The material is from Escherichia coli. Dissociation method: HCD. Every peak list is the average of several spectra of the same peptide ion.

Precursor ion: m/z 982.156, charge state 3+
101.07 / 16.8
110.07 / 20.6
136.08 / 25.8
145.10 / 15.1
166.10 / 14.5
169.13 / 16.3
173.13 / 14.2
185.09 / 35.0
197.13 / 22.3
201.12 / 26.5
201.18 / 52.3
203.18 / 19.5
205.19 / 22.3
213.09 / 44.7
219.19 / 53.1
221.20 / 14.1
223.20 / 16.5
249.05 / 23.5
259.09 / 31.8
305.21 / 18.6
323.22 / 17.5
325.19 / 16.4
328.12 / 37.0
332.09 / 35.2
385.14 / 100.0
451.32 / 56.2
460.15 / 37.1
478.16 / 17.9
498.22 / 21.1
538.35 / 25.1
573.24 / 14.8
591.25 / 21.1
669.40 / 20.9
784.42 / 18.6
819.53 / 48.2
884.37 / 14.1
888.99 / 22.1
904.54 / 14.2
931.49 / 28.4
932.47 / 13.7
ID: [iTRAQ8plex]-SVNSM[Oxidation]GLGIM[Oxidation]GGGSLEEALTELETGR
Probability: 60%
Assignments: 305.21 (intact tag)